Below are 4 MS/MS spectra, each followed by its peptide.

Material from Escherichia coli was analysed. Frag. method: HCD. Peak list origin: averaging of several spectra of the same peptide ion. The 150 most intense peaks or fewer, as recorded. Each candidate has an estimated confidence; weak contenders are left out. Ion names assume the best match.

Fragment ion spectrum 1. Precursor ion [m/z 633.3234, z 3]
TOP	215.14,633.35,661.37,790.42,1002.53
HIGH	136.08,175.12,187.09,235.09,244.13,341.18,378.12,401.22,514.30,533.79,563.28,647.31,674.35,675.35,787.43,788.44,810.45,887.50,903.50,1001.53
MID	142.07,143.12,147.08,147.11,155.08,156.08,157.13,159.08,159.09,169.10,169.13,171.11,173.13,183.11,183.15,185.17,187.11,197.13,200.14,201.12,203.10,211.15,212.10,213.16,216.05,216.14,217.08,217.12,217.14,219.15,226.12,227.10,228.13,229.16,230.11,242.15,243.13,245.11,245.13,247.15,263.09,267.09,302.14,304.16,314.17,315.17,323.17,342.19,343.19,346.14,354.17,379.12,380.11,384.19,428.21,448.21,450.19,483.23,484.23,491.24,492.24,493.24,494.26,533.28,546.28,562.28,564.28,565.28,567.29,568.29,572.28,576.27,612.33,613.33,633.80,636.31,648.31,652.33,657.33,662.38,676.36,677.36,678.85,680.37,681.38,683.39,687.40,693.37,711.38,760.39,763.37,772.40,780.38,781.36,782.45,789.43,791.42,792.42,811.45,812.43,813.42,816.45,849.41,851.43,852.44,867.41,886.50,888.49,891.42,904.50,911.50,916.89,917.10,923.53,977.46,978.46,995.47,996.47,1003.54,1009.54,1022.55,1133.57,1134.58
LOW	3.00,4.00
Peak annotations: 175.12 y1 | 304.16 y2 | 401.22 y3 | 514.30 y4 | 661.37 y5 | 790.42 y6 | 903.50 y7 | 674.35 y11²⁺ | 494.26 b4 | 780.38 b7 | 867.41 b8 | 995.47 b9 | 384.19 y3-NH3 | 772.40 y6-H2O | 849.41 b8-H2O | 977.46 b9-H2O | 159.09 imm(W) | 662.38 y5+i | 791.42 y6+i | 792.42 y6+2i | 904.50 y7+i | 978.46 b9-H2O+i | 996.47 b9+i
Peptide matches:
#1 GWLHGTQSQLEFLPER | very strong
Matched intensity: 20%; Protein: Peptidoglycan glycosyltransferase MrdB (mrdB, P0ABG7); Species: Escherichia coli

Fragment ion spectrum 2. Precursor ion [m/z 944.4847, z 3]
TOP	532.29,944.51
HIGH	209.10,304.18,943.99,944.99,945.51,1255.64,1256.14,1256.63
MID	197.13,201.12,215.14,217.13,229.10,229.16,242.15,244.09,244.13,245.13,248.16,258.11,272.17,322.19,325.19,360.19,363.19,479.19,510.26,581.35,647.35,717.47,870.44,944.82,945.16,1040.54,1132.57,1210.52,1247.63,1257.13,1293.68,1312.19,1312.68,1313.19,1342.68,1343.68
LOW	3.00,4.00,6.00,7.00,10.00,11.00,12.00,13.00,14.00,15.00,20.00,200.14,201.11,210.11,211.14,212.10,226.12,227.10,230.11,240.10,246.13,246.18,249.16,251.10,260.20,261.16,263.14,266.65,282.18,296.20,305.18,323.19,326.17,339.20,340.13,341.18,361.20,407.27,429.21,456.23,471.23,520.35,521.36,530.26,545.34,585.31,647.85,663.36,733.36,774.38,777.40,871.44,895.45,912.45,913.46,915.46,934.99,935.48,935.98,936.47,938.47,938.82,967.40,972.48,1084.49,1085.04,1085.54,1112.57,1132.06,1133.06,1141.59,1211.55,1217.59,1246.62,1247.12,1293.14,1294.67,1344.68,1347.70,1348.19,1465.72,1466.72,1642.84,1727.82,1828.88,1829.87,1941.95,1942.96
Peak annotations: 248.16 y2 | 363.19 y3 | 510.26 y4 | 895.45 y8 | 1293.68 y11 | 647.35 y11²⁺ | 1465.72 y13 | 733.36 y13²⁺ | 1727.82 y15 | 1828.88 y16 | 1941.95 y17 | 1085.04 y19²⁺ | 1141.59 y20²⁺ | 1255.64 y22²⁺ | 1312.19 y23²⁺ | 1347.70 y24²⁺ | 209.10 b2 | 322.19 b3 | 663.36 b6 | 777.40 b7 | 360.19 y6-H2O²⁺ | 1132.57 y20-H2O²⁺ | 1246.62 y22-H2O²⁺ | 304.18 b3-H2O | 201.12 b4-H2O²⁺ | 938.47 p-H2O³⁺ | 938.82 p-NH3³⁺ | 197.13 int LT-H2O | 201.11 int PM-CO | 211.14 int LP | 215.14 int LT | 217.13 int MI-CO | 229.10 int PM | 245.13 int MI | 282.18 int ALP | 456.23 int PMIN | 210.11 b2+i | 246.13 int MI+i | 249.16 y2+i | 305.18 b3-H2O+i | 323.19 b3+i | 647.85 y11²⁺+i | 1085.54 y19²⁺+i | 1133.06 y20-H2O²⁺+i | 1247.12 y22-H2O²⁺+i | 1247.63 y22-H2O²⁺+2i | 1256.14 y22²⁺+i | 1256.63 y22²⁺+2i | 1257.13 y22²⁺+3i | 1294.67 y11+i | 1312.68 y23²⁺+i | 1313.19 y23²⁺+2i | 1348.19 y24²⁺+i | 1466.72 y13+i | 1829.87 y16+i | 1942.96 y17+i
Peptide matches:
#1 HALPMINILTFDGDIRESAQVFDTK | very strong
Matched intensity: 44%; Protein: Valine--tRNA ligase (valS, P07118); Species: Escherichia coli

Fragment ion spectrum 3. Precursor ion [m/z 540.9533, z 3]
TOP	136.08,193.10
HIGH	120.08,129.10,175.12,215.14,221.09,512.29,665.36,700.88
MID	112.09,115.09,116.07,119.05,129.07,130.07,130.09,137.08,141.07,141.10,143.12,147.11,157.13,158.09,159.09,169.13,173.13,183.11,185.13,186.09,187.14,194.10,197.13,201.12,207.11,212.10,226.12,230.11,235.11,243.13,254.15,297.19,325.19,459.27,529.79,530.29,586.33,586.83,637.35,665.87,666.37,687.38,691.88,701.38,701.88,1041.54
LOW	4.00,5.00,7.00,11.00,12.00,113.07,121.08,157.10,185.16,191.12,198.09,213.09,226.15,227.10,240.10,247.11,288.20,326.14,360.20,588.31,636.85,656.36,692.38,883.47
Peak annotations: 175.12 y1 | 360.20 y3 | 459.27 y4 | 588.31 y5 | 687.38 y6 | 529.79 y10²⁺ | 586.33 y11²⁺ | 636.85 y12²⁺ | 665.36 y13²⁺ | 700.88 y14²⁺ | 221.09 b2 | 158.09 y1-NH3 | 883.47 y8-NH3 | 1041.54 y10-NH3 | 656.36 y13-H2O²⁺ | 691.88 y14-H2O²⁺ | 193.10 a2 | 129.07 int AG | 129.10 int VG-CO | 157.10 int VG | 157.13 int LA-CO | 185.13 int LA | 186.09 int GQ | 187.14 int TL-CO | 197.13 int TL-H2O | 207.11 int YA-CO | 212.10 int AGT-H2O | 215.14 int TL | 230.11 int AGT | 235.11 int YA | 112.09 imm(R-NH3) | 136.08 imm(Y) | 137.08 imm(Y)+i | 194.10 a2+i | 530.29 y10²⁺+i | 586.83 y11²⁺+i | 637.35 y12²⁺+i | 665.87 y13²⁺+i | 666.37 y13²⁺+2i | 692.38 y14-H2O²⁺+i | 701.38 y14²⁺+i | 701.88 y14²⁺+2i
Peptide matches:
#1 GYAGTLASGRVEVGQR | very strong
Matched intensity: 73%; Protein: Sulfate adenylyltransferase subunit 1 (cysN, P23845); Species: Escherichia coli

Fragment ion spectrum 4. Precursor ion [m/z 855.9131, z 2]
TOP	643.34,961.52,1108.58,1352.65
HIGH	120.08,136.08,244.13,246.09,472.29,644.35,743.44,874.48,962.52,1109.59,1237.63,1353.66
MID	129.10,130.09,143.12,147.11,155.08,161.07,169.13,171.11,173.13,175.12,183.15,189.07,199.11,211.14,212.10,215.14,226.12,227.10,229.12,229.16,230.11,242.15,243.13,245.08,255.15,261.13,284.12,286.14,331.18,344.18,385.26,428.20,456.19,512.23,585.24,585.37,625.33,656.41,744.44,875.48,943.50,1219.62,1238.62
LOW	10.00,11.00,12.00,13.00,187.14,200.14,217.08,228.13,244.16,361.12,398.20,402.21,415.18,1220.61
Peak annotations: 175.12 y1 | 385.26 y3 | 472.29 y4 | 585.37 y5 | 656.41 y6 | 743.44 y7 | 874.48 y8 | 961.52 y9 | 1108.58 y10 | 1237.63 y11 | 1352.65 y12 | 189.07 b2 | 246.09 b3 | 255.15 y2-NH3 | 943.50 y9-H2O | 1219.62 y11-H2O | 1220.61 y11-NH3 | 456.19 b5-H2O | 585.24 b6-H2O | 161.07 a2 | 143.12 int GL-CO | 171.11 int GL | 183.15 int IP-CO | 211.14 int IP | 217.08 int DE-CO | 229.12 int LD | 245.08 int DE | 286.14 int GLD | 415.18 int GLDE | 120.08 imm(F) | 744.44 y7+i | 875.48 y8+i | 962.52 y9+i | 1109.59 y10+i | 1238.62 y11+i | 1353.66 y12+i
Peptide matches:
#1 GMGLDEFSMSAISIPR | very strong
Matched intensity: 66%; Protein: Phosphoenolpyruvate-protein phosphotransferase (ptsI, P08839); Species: Escherichia coli